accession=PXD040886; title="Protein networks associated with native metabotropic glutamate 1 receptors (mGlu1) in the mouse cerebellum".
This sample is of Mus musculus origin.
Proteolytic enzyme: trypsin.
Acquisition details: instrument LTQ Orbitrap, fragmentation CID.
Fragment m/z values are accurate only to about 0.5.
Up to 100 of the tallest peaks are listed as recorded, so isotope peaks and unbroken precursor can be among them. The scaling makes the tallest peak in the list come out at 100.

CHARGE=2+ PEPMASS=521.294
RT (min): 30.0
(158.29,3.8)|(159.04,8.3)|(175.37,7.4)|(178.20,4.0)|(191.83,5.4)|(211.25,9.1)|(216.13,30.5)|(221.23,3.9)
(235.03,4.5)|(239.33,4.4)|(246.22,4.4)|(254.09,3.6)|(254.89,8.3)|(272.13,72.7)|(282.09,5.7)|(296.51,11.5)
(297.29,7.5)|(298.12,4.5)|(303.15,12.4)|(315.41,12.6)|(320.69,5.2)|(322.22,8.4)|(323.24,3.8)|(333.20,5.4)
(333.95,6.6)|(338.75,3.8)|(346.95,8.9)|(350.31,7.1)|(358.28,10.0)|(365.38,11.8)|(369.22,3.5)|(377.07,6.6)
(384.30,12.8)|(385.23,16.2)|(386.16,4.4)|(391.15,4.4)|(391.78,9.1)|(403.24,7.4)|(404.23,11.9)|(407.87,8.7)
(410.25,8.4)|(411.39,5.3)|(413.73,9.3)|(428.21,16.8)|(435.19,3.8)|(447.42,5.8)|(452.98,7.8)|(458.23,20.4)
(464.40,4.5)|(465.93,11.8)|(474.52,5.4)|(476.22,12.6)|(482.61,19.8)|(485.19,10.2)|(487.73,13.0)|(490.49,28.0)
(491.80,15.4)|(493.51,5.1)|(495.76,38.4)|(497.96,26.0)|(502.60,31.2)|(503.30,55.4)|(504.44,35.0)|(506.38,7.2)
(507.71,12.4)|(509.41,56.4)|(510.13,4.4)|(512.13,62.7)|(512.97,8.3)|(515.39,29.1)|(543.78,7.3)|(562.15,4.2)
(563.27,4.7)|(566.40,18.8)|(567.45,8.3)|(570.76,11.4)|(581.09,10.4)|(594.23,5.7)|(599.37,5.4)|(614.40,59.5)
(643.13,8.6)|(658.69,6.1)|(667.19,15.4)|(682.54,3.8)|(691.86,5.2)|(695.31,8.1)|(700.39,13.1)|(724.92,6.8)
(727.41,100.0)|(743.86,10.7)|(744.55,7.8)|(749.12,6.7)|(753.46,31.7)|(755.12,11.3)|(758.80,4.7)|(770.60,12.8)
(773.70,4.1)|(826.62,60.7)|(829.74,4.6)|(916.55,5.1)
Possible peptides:
* RDRWRPR, probability 0.90
Elemental formula: C44H72N20O10 | Protein match: Uncharacterized protein (Gm9777, Q9CTX5) | Position in protein: 80-86 | Taxon: Mus musculus | Measured neutral mass: 1040.573 Da | Stretches of unproven order: R1-R3, W4-R7
Annotated peaks: 159.04 is imm W, 272.13 is y2 or b2, 410.25 is b3-H2O or y3-H2O, 428.21 is y3 or b3, 512.13 is parent-H2O++, 614.40 is y4, 753.46 is b5-NH3 or y5-NH3, 770.60 is y5 or b5